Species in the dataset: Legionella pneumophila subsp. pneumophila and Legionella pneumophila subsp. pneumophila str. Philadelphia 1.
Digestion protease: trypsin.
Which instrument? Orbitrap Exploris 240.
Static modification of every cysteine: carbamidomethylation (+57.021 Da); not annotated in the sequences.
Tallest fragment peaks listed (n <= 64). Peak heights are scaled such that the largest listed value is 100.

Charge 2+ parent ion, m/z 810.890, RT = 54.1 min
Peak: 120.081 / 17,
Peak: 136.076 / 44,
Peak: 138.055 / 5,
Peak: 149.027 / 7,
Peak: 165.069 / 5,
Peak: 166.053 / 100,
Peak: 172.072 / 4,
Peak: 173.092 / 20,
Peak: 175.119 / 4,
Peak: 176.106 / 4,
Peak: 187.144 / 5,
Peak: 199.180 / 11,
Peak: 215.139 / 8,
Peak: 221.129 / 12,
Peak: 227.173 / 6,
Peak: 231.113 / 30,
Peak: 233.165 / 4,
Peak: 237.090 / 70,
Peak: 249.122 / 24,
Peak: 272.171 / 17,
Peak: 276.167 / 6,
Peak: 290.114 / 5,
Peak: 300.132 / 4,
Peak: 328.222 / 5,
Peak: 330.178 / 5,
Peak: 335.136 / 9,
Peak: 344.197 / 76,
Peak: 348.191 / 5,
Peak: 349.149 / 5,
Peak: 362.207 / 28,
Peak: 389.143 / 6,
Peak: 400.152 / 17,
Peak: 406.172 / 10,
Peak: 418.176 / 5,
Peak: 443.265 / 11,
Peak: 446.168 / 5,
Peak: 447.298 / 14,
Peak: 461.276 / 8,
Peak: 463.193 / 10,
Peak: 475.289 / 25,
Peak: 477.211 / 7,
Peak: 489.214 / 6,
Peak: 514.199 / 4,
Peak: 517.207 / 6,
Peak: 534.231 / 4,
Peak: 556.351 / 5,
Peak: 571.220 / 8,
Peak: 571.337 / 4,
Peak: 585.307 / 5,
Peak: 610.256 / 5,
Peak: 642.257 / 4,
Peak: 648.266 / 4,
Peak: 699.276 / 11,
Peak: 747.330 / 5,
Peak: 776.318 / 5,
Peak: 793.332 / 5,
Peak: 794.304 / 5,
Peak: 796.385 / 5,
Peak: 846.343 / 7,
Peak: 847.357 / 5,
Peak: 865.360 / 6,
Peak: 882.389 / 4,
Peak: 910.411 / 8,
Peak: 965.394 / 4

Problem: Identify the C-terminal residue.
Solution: Residue: methionine (M).

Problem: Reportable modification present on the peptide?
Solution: Yes, it carries oxidation on M16.

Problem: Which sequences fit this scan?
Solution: FTIIVGGSFGAGNYAM[Oxidation]
Confidence: confident, 99%

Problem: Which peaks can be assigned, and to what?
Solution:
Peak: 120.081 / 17 imm. F,
Peak: 136.076 / 44 imm. Y,
Peak: 138.055 / 5 ?,
Peak: 149.027 / 7 ?,
Peak: 165.069 / 5 ?,
Peak: 166.053 / 100 y_1,
Peak: 172.072 / 4 int(GN),
Peak: 173.092 / 20 y_2-CH4SO,
Peak: 175.119 / 4 ?,
Peak: 176.106 / 4 ?,
Peak: 187.144 / 5 int(TI-CO),
Peak: 199.180 / 11 int(II-CO),
Peak: 215.139 / 8 int(TI),
Peak: 221.129 / 12 a_2,
Peak: 227.173 / 6 int(II),
Peak: 231.113 / 30 b_2-H2O,
Peak: 233.165 / 4 ?,
Peak: 237.090 / 70 y_2,
Peak: 249.122 / 24 b_2,
Peak: 272.171 / 17 ?,
Peak: 276.167 / 6 ?,
Peak: 290.114 / 5 ?,
Peak: 300.132 / 4 int(GAGN),
Peak: 328.222 / 5 int(TII),
Peak: 330.178 / 5 ?,
Peak: 335.136 / 9 int(GNY),
Peak: 344.197 / 76 b_3-H2O,
Peak: 348.191 / 5 ?,
Peak: 349.149 / 5 int(NYA),
Peak: 362.207 / 28 b_3,
Peak: 389.143 / 6 ?,
Peak: 400.152 / 17 y_3,
Peak: 406.172 / 10 int(AGNY),
Peak: 418.176 / 5 ?,
Peak: 443.265 / 11 ?,
Peak: 446.168 / 5 ?,
Peak: 447.298 / 14 a_4,
Peak: 461.276 / 8 ?,
Peak: 463.193 / 10 ?,
Peak: 475.289 / 25 b_4,
Peak: 477.211 / 7 ?,
Peak: 489.214 / 6 ?,
Peak: 514.199 / 4 y_4,
Peak: 517.207 / 6 ?,
Peak: 534.231 / 4 ?,
Peak: 556.351 / 5 b_5-H2O,
Peak: 571.220 / 8 y_5,
Peak: 571.337 / 4 ?,
Peak: 585.307 / 5 ?,
Peak: 610.256 / 5 ?,
Peak: 642.257 / 4 y_6,
Peak: 648.266 / 4 ?,
Peak: 699.276 / 11 y_7,
Peak: 747.330 / 5 ?,
Peak: 776.318 / 5 ?,
Peak: 793.332 / 5 ?,
Peak: 794.304 / 5 ?,
Peak: 796.385 / 5 ?,
Peak: 846.343 / 7 y_8,
Peak: 847.357 / 5 ?,
Peak: 865.360 / 6 ?,
Peak: 882.389 / 4 ?,
Peak: 910.411 / 8 ?,
Peak: 965.394 / 4 ?

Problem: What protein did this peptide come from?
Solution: Propionyl CoA carboxylase beta subunit (lpg1827, Q5ZUH1, Legionella pneumophila), residues 409 to 424.

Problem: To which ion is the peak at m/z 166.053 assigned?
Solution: Peak at m/z 166.053, assigned y_1: the last residue (M), charge 1+.